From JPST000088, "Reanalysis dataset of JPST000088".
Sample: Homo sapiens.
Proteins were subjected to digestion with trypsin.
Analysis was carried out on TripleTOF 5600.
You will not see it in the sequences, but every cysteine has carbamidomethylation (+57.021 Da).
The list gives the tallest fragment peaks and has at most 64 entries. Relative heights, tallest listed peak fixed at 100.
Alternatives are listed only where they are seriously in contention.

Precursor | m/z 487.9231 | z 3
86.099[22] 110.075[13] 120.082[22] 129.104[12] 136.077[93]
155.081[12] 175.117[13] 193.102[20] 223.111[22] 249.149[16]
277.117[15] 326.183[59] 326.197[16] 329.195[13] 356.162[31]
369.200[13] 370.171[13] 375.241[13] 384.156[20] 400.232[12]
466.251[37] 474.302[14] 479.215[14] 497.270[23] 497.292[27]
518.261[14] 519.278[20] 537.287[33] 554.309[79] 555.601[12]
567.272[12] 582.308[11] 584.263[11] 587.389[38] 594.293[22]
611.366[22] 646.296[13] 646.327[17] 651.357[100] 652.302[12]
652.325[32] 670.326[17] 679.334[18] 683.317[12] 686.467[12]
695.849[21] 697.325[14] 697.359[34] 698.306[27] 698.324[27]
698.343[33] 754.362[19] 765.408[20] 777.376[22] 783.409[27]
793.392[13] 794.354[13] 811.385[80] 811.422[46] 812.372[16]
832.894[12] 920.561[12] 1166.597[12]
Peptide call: GLHGEFGLPGPAGPR, probability 99%
Calculated monoisotopic mass: 1460.7524 Da; Precursor mass error: -3.4 ppm; Matched intensity: 33%; Bond coverage: 8 of 14; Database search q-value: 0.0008; Protein match: Collagen alpha-2(I) chain (COL1A2, P08123); Order not shown by the fragments: G1-L2, H3-G7, G13-P14
Fragment annotation:
* 175.117 = y1+
* 329.195 = y3+
* 400.232 = y4+
* 497.292 = y5+
* 249.149 = y5++
* 554.309 = y6+
* 651.357 = y7+
* 326.183 = y7++
* 646.327 = y13++
* 698.324 = b7+
* 811.422 = b8+
* 537.287 = y6-NH3+
* 793.392 = b8-H2O+
* 86.099 = imm(L/I)
* 120.082 = imm(F)